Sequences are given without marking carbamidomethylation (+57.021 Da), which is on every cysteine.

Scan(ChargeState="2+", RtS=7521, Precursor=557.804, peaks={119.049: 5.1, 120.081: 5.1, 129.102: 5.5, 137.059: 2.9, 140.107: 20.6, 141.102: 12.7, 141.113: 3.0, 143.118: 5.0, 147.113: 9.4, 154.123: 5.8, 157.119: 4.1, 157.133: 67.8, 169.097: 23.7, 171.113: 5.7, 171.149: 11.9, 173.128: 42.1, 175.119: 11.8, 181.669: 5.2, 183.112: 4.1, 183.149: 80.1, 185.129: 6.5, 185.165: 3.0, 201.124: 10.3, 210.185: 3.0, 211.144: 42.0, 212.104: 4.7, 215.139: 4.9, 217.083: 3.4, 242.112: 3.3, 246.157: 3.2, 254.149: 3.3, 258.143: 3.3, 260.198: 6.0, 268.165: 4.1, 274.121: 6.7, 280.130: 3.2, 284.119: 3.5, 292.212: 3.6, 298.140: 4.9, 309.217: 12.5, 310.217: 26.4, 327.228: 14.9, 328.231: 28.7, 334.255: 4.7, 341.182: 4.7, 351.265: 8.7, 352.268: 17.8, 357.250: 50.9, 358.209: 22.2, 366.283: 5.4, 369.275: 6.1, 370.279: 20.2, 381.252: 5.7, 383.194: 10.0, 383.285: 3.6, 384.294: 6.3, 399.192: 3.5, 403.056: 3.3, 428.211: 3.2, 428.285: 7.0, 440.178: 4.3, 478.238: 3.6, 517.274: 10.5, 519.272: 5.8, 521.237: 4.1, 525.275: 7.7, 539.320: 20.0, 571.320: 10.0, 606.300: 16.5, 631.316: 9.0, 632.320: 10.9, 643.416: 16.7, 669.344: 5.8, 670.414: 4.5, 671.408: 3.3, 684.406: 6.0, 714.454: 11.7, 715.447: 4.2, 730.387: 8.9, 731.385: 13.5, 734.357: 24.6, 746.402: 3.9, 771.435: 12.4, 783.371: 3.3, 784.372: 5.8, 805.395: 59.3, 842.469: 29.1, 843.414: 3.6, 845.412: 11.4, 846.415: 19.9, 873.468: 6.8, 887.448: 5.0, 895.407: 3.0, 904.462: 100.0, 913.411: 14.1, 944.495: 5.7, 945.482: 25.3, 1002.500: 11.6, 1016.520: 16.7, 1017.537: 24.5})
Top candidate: PIVAQSSWAR [near certain]
Mods: none; Explained intensity: 27%; Backbone bonds with an ion: 7 of 9; Protein match: Conserved protein (Rv1919c, O53961); Location: 37-46; Organism: Mycobacterium tuberculosis; Neutral mass: 1113.593 Da; Residues whose order the peaks leave open: P1-I2, S7-W8
Peak labels: y1 175.119, a2 183.149, b2 211.144, y2 246.157, b4 381.252, y4 519.272, y5 606.300, y6 734.357, y7 805.395, y8 904.462

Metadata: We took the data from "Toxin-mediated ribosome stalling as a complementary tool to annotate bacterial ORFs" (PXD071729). The biological material was derived from Mycobacterium tuberculosis H37Rv. Cleavage enzyme: trypsin. Spectra from Orbitrap Eclipse.